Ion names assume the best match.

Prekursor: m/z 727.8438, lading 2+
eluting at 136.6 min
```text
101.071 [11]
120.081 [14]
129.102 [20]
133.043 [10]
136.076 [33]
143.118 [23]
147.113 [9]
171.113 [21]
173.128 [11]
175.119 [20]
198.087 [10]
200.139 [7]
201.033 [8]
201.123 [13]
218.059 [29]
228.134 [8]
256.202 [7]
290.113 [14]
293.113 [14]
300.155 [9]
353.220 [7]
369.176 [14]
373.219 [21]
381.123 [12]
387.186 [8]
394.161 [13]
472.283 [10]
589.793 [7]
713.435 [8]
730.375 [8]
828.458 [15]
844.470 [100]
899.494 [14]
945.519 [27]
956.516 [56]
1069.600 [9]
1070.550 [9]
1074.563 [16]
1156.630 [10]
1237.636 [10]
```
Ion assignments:
immonium C(cam)	133.043
immonium Y	136.076
y1	175.119
b2	218.059
b3	381.123
internal-YET	394.161
y8	844.470
y9	945.519
y10	1074.563
Putative peptide: GC[Carbamidomethyl]YETPGGTIMLR [0.90]
Error: +2.5 ppm | Backbone bonds with an ion: 5 of 12 | Neutral mass: 1453.673 Da

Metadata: Protease used: trypsin. Instrument: Q Exactive; fragmentation: HCD.